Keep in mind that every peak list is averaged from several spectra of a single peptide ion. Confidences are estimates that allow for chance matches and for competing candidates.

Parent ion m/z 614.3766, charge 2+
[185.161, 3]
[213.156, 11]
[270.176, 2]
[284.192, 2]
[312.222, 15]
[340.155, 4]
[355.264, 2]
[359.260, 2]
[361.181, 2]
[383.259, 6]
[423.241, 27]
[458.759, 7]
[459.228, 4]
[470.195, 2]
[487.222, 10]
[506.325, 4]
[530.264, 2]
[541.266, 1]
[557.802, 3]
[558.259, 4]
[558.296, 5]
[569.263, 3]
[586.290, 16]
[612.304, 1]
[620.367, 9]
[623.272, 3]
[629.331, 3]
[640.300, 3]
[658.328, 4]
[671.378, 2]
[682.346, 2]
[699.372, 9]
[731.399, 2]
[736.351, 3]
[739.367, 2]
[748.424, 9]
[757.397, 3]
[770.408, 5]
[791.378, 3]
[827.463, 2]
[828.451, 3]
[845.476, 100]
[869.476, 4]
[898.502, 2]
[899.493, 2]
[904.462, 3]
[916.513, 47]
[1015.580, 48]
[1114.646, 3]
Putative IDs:
1. LVVAPQNFVIK: confident
Modifications: none; Formula: C59H98N14O14; Intensity explained: 84%; Backbone bonds with an ion: 8 of 10; Order not shown by the fragments: V9-K11
Labelled peaks: 845.476: y7 | 1015.580: y9 | 916.513: y8 | 423.241: y7^2 | 586.290: int PQNFV | 312.222: b3 | 213.156: b2 | 487.222: int PQNF | 748.424: y6 | 699.372: int PQNFVI | 620.367: y5 | 458.759: y8^2 | 383.259: b4 | 506.325: y4 | 340.155: int PQN | 869.476: b8 | 828.451: y7-17 | 185.161: a2 | 1114.646: y10 | 731.399: y6-17 | 355.264: a4 | 899.493: y8-17 | 359.260: y3 | 361.181: int NFV | 270.176: int VVA

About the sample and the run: Organism: Zea mays. Fragmentation: CID.